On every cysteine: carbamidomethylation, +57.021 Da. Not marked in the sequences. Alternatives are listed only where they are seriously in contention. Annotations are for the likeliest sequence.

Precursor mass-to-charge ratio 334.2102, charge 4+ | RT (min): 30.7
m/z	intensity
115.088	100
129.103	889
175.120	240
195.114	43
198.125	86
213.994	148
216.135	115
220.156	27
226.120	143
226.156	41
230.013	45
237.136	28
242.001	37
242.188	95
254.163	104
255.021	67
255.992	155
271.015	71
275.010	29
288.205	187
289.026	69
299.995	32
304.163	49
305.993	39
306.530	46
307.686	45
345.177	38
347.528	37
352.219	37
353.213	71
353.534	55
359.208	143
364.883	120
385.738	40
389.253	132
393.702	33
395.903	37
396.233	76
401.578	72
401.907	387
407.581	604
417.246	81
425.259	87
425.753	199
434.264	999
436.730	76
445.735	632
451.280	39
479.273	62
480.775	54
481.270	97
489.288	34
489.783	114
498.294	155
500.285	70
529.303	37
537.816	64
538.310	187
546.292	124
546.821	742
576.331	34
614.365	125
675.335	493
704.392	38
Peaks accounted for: 175.120 (y1 +R), 288.205 (y2 +L), 389.253 (y3 +T), 614.365 (y5 +PQ), 307.686 (y5++), 385.738 (y6++ +R), 434.264 (y7++ +P), 498.294 (y8++ +Q), 546.821 (y9++ +P), 364.883 (y9+++), 407.581 (y10+++ +K), 242.188 (b2 +LK), 500.285 (y4-NH3), 425.259 (y7-H2O++), 425.753 (y7-NH3++), 489.288 (y8-H2O++), 489.783 (y8-NH3++), 537.816 (y9-H2O++), 538.310 (y9-NH3++), 352.219 (b6-NH3++), 198.125 (int(PQ-CO)), 226.120 (int(PQ)), 226.156 (int(KP)), 254.163 (int(PR)), 479.273 (int(PQPR)), 576.331 (int(PQPRP)), 704.392 (int(PQPRPQ))
Hits:
1) LKPQPRPQTLR (confidence 0.99)
Precursor error: +9.5 ppm; Intensity explained: 51%; Cleavages seen: 9 of 10; Source protein: Dual specificity tyrosine-phosphorylation-regulated kinase 4 (DYRK4, Q9NR20); Residues: 406-416; Species: Homo sapiens; Residues the ladder does not order: P7-Q8

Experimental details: The material is from Homo sapiens. The peptide ions were fragmented by HCD.